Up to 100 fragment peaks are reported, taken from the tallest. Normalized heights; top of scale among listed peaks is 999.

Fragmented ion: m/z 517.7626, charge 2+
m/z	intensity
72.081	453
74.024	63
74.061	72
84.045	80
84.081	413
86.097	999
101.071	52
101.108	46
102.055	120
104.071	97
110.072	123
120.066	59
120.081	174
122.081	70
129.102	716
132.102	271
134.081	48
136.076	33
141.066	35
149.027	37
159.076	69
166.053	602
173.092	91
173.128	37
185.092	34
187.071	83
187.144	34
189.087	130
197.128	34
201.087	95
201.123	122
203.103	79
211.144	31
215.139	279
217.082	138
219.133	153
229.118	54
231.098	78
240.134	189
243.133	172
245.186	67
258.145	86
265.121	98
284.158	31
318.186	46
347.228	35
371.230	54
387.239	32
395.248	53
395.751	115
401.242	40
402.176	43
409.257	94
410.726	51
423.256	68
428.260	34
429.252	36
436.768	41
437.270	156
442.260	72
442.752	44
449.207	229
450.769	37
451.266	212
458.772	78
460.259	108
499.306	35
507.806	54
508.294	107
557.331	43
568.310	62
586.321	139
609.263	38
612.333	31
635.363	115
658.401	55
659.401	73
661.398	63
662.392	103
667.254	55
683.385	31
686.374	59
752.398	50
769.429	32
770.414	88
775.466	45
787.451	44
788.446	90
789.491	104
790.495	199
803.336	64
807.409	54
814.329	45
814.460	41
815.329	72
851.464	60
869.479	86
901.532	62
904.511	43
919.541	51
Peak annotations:
ion	m/z
immonium V	72.08
immonium E-H2O	84.05
immonium K-NH3	84.08
immonium L/I	86.10
immonium Q	101.07
a1	101.11
immonium E	102.06
y1	166.05
y2-CH4SO	201.12
b2-H2O	240.13
b2	258.15
y2	265.12
internal-PSV	284.16
y4	449.21
b5-H2O	568.31
b5	586.32
b7-H2O	752.40
b7	770.41
b8-H2O	851.46
b8	869.48
Call: KEQSLPSVM(+15.99) (99%)
Explained intensity: 37% | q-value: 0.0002 | Protein: Actin-related protein 10 (ACTR10, Q9NZ32)

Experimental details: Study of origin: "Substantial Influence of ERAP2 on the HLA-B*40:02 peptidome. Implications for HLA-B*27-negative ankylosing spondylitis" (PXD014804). The material is from Homo sapiens. Sample conditions: strain: HMy2.C1R transfected with HLA-B*40:02; material: B lymphoblastoid cells; extract: HLA class I-bound peptides (W6/32 immunoaffinity, acid elution). These are peptides measured without any protease digest. Note that the data were acquired on Q Exactive with HCD fragmentation.